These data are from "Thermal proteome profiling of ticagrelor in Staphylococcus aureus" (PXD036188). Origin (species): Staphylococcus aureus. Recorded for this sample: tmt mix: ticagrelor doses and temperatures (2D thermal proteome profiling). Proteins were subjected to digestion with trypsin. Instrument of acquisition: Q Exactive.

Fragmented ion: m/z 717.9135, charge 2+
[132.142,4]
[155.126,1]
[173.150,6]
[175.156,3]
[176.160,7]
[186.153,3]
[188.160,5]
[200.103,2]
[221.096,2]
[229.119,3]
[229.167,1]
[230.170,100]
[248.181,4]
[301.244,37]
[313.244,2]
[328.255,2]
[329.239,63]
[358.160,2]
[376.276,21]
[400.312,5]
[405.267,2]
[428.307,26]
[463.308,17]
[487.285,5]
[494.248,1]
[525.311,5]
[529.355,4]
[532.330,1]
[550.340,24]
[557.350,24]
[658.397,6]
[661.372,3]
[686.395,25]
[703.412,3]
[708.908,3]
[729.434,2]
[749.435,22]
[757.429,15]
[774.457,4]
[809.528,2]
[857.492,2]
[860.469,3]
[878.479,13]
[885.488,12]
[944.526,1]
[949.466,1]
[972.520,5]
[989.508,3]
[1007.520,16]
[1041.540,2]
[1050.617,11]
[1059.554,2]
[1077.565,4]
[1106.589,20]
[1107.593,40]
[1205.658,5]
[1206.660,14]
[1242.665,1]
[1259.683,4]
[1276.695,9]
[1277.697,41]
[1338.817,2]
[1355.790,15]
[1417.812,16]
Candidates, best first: {"[TMT6plex]-VVEEAQSSK[TMT6plex]": "99%"}
Chemical formula: C56[13C]8H109N13[15N]2O21
Explained intensity: 68%
Protein: Copper-exporting P-type ATPase (copA, Q99R80)
Position in protein: 390-398
Peak labels: 376.276 [y1] | 463.308 [y2] | 550.340 [y3] | 749.435 [y5] | 878.479 [y6] | 1007.520 [y7] | 1106.589 [y8] | 329.239 [b1] | 428.307 [b2] | 557.350 [b3] | 686.395 [b4] | 757.429 [b5] | 885.488 [b6] | 972.520 [b7] | 1059.554 [b8] | 532.330 [y3-H2O] | 661.372 [y4-NH3] | 860.469 [y6-H2O] | 989.508 [y7-H2O] | 1041.540 [b8-H2O] | 301.244 [a1] | 400.312 [a2] | 529.355 [a3] | 658.397 [a4] | 729.434 [a5] | 857.492 [a6] | 944.526 [a7] | 708.908 [precursor-H2O²⁺] | 200.103 [int(AQ)] | 229.119 [int(VE)] | 358.160 [int(VEE)] | 230.170 [cleaved tag]